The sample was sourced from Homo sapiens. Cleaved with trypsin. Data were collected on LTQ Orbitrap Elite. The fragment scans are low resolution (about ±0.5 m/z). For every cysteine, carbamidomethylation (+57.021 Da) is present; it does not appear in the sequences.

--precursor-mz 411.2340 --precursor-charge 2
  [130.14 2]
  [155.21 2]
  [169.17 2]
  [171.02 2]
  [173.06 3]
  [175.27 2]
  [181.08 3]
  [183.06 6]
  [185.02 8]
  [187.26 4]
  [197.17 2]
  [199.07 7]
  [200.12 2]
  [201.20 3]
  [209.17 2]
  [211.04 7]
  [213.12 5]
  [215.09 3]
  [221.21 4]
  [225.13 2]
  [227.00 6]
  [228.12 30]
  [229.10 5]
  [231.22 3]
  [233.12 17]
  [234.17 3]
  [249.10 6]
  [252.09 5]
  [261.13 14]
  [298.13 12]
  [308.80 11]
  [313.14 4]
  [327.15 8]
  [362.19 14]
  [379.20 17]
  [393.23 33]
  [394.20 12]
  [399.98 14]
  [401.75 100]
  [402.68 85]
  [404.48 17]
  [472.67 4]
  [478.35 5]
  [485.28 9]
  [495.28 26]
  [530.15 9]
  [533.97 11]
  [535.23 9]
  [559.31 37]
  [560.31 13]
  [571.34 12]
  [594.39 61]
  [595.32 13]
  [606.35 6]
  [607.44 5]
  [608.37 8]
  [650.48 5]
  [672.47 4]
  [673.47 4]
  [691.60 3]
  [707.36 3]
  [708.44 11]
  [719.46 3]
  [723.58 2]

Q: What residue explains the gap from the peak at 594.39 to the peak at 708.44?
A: A difference of 114.05 is observed; it matches asparagine (N), residue mass 114.04.

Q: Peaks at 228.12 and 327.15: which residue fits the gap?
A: Gap of 99.03 observed, consistent with residue mass 99.07 for valine (V).

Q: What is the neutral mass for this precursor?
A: 820.453 Da, obtained as 2 × (m/z − 1.00728).

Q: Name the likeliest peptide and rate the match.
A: LNVENPK(+8)
Certainty: firm, 98%
Next best: none in contention

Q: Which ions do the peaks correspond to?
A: 155.21 y1; 495.28 y4; 594.39 y5; 708.44 y6; 228.12 b2; 327.15 b3; 478.35 y4-NH3; 211.04 b2-NH3; 401.75 precursor-H2O++; 595.32 y5 isotope